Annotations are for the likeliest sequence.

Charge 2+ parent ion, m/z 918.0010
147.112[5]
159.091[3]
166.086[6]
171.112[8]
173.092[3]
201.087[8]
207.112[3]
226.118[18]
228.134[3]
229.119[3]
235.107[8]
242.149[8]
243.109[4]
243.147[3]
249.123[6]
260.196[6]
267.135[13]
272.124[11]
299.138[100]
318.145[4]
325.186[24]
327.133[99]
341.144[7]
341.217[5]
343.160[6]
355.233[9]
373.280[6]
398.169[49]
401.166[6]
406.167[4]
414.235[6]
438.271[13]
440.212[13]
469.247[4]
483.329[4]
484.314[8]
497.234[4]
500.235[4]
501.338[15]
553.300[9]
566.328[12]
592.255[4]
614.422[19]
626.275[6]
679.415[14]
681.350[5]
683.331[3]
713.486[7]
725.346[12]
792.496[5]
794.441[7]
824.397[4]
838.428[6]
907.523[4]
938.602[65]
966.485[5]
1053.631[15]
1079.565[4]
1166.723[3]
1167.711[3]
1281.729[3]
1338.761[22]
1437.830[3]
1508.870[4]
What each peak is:
299.138 → a(2)
327.133 → b(2)
938.602 → y(8)
398.169 → b(3)
325.186 → int PQV
1338.761 → y(12)
614.422 → y(5)
226.118 → int PQ
501.338 → y(4)
1053.631 → y(9)
679.415 → int PQVIQL
440.212 → int DPQV
438.271 → int PQVI
566.328 → int PQVIQ
272.124 → int VGD
355.233 → int IQL
242.149 → int IQ
171.112 → int AV
235.107 → int YA
484.314 → y(4)-NH3
713.486 → y(6)
341.144 → int DPQ
260.196 → y(2)
343.160 → int AVGD
373.280 → y(3)
401.166 → int GDID
147.112 → y(1)
341.217 → int QVI
469.247 → a(4)
483.329 → y(4)-H2O
1508.870 → y(14)
497.234 → b(4)
207.112 → int YA-CO
1166.723 → y(10)
229.119 → int DI
228.134 → int QV
1281.729 → y(11)
1437.830 → y(13)
Potential peptides:
1. YYAVGDIDPQVIQLLK, 0.99
PTMs: none
Chemical formula: C86H135N19O25
Monoisotopic mass: 1833.9877 Da
Precursor error: -0.1 ppm
Share of listed intensity explained: 81%
Bond coverage: 13 of 15
Protein: PAX-interacting protein 1 (PAXIP1, Q6ZW49)
Residues: 18-33
Protein's organism: Homo sapiens
Precursor neutral mass: 1833.987 Da

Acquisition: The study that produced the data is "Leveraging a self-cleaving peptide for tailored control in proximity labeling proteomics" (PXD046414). Sample: Homo sapiens. Sample details: material: cells; extract: streptavidin pull-down of biotinylated proteins. For digestion, trypsin was used. The data come from Q Exactive HF. Where isotope peaks gave a fragment's charge, it was converted to its singly charged m/z.